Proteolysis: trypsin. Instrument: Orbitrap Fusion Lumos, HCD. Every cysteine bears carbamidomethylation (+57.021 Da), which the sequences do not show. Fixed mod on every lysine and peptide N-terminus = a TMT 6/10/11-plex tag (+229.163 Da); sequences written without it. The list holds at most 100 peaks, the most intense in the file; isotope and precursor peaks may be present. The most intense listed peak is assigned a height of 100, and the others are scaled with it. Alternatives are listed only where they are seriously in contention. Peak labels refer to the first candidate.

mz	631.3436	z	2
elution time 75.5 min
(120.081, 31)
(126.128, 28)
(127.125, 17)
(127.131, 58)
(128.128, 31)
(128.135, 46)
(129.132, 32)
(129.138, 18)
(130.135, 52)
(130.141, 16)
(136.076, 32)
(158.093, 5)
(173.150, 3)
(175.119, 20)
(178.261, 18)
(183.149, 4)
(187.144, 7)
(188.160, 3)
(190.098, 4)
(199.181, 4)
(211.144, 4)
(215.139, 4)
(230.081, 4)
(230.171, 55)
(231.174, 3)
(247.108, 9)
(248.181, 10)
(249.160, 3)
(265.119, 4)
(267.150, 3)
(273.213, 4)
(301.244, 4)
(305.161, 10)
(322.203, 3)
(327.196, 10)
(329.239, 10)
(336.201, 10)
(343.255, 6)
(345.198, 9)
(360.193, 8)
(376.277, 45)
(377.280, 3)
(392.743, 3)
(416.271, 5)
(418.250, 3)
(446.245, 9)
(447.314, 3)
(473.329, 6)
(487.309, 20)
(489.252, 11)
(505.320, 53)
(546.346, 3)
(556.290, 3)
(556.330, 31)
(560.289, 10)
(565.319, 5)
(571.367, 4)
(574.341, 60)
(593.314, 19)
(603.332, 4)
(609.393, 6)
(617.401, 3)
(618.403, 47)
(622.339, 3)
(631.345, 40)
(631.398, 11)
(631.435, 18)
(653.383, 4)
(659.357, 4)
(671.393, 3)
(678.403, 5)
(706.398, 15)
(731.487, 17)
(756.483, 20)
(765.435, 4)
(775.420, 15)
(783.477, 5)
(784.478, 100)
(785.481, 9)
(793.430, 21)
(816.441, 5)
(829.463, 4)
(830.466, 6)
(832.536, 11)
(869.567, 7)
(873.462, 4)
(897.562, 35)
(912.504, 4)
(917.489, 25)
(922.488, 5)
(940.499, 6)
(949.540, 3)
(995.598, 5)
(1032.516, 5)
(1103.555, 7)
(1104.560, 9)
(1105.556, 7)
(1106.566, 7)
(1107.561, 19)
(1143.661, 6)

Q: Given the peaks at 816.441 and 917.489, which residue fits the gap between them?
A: Taking the difference yields 101.048, in agreement with threonine (T), residue mass 101.048.

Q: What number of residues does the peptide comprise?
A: A total of 8 residues.

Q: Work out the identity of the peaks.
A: imm F (120.081), tag reporter (126.128), tag reporter (127.125), tag reporter (127.131), tag reporter (128.128), tag reporter (128.135), tag reporter (129.132), tag reporter (129.138), tag reporter (130.135), tag reporter (130.141), y1-NH3 (158.093), y1 (175.119), intact tag (230.171), intact tag M+1 (231.174), y2-NH3 (305.161), b1 (345.198), a2 (418.250), b2 (446.245), y4 (556.290), a3 (565.319), b3 (593.314), parent-H2O 2+ (622.339), parent 2+ (631.345), a4 (678.403), b4 (706.398), a5 (765.435), b5-H2O (775.420), b5 (793.430), y6 (816.441), a6 (912.504), y7 (917.489), b6-H2O (922.488), b6 (940.499)

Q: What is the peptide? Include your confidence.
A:
- DTFLSFFR - firm

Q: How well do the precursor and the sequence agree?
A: m/z calculated: 631.3426. Resulting error: +1.7 ppm.

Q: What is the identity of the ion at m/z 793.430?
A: m/z 793.430 is b5: the first 5 residues (DTFLS), charge 1+.

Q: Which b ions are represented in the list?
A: b1, b2, b3, b4, b5 and b6.

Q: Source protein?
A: Alanine--tRNA ligase (AARS, A0A8C2LLN4), residues 39 to 46 (other genes whose proteins hold it: 1).